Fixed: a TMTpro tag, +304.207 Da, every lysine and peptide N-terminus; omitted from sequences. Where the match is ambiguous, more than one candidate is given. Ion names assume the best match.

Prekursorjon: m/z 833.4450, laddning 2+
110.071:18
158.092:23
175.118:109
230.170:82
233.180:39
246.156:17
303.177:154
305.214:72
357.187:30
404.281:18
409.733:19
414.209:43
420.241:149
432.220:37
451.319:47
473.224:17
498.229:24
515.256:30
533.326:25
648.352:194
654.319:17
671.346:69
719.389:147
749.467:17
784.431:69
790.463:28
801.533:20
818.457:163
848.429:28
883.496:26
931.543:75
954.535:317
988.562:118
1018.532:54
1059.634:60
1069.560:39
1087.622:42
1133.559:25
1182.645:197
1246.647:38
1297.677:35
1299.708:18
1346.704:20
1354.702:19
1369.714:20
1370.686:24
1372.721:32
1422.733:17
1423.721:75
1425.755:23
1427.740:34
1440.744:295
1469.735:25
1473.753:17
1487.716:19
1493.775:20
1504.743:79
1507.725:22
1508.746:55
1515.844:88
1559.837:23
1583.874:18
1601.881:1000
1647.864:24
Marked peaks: y1 (175.118) | y2 (246.156) | y3 (303.177) | y4 (432.220) | y8 (848.429) | y10 (1018.532) | y11 (1133.559) | y12 (1246.647) | b1 (420.241) | b2 (533.326) | b3 (648.352) | b4 (719.389) | b5 (818.457) | b6 (931.543) | b7 (988.562) | b8 (1087.622) | y1-NH3 (158.092) | y4-H2O (414.209) | y5-CH4SO (515.256) | y7-CH4SO (671.346) | y8-CH4SO (784.431) | y9-CH4SO (883.496) | y10-CH4SO (954.535) | y11-CH4SO (1069.560) | y12-CH4SO (1182.645) | b10-CH4SO (1299.708) | b12-H2O (1473.753) | a5 (790.463) | a8 (1059.634) | intact tag (305.214)
Call: DLDAVLGVM[Oxidation]EGAR
Probability: 0.99
Modified residues: oxidation on M9
Elemental formula: C64[13C]7H121N17[15N]2O24S
Monoisotopic mass: 1664.8728 Da
Share of listed intensity explained: 51%
Backbone bonds with an ion: 12 of 12
Protein match: 5'-3' exonuclease PLD4 (Pld4, Q8BG07)

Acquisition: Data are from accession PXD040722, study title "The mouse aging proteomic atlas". The origin of the sample is Mus musculus. Sample details: strain: C57BL/6J; genotype: wild type; mixed in run: ages 6, 15, 24 and 30 months. The proteins were cleaved with trypsin. The mass spectrometer was Orbitrap Fusion Lumos.